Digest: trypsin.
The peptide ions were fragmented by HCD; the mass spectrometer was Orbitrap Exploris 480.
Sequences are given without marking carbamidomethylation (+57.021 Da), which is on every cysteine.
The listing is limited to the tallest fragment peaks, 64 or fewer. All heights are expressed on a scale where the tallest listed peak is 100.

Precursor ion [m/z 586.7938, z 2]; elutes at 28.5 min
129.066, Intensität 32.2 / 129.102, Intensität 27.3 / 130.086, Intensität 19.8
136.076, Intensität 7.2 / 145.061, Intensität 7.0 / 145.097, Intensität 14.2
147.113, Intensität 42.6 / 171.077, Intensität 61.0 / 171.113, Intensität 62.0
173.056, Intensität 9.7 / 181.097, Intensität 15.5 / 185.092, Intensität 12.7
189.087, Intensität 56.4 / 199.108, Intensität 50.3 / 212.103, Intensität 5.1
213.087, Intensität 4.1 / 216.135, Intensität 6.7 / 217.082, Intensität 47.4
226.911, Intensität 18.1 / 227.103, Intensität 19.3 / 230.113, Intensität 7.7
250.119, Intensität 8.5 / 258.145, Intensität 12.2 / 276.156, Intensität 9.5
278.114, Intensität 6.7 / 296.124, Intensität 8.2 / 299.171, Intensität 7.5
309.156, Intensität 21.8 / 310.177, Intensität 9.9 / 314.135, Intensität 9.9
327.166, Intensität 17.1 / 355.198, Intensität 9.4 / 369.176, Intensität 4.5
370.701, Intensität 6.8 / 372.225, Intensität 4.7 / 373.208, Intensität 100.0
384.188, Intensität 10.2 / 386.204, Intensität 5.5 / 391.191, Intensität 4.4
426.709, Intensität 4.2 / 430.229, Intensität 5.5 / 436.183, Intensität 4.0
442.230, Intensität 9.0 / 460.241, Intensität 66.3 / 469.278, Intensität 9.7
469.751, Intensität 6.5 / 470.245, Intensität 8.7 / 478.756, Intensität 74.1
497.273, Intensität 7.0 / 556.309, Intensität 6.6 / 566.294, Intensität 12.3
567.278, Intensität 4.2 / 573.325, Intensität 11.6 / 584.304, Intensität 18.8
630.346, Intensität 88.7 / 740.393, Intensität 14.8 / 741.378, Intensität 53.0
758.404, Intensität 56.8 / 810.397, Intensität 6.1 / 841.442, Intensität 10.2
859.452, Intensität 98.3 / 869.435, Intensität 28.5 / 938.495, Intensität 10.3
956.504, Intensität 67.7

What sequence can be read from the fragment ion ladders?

Charge 2+ and m/z 586.7938 put the neutral mass of the precursor at 1171.573 Da.

y-ion series, C-terminus onward, starting at 19.018 (water plus a proton):
y1 147.113: +128.095 = K
y2 276.156: +129.043 = E
y3 373.208: +97.052 = P
y4 460.241: +87.033 = S
y5 573.325: +113.084 = L/I
y6 630.346: +57.021 = G
y7 758.404: +128.058 = Q
y8 859.452: +101.048 = T
y9 956.504: +97.052 = P
Taking the last y ion from MH+ leaves 216.08 = a gap that could be D + T, or E + S

Start at 1.007 (a proton) and follow the b series from the N-terminus:
b2 217.082: +216.075 = a gap that could be D + T, or E + S
b3 314.135: +97.053 = P

What the steps support is [216.075]PTQGLSPEK; they leave the rest open. Mass does not tell L from I, so L stands for either.

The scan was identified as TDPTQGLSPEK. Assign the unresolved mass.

TD weighs 216.075, for the gap of 216.075.
The peptide's calculated mass is 1171.572 Da.

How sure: confident, 99%
Ion assignments:
y1 147.113
y2 276.156
y3 373.208
y4 460.241
y5 573.325
y6 630.346
y7 758.404
y8 859.452
y8 2+ 430.229
y9 956.504
y9 2+ 478.756
b2 217.082
b3 314.135
y1-H2O 129.102
y1-NH3 130.086
y2-H2O 258.145
y3-H2O 355.198
y4-H2O 442.230
y7-H2O 740.393
y7-NH3 741.378
y7-H2O 2+ 370.701
y8-H2O 841.442
y9-H2O 938.495
y9-H2O 2+ 469.751
y9-NH3 2+ 470.245
b3-H2O 296.124
a2 189.087
int GL 171.113
int PT-H2O 181.097
int SP 185.092
int PT 199.108
int TQ-H2O 212.103
int DP 213.087
int PE 227.103
int TQ 230.113
int QGL 299.171
int PTQ-H2O 309.156
int PTQ 327.166
int PTQG 384.188
int QGLS 386.204
int PTQGL 497.273
int PTQGLS 584.304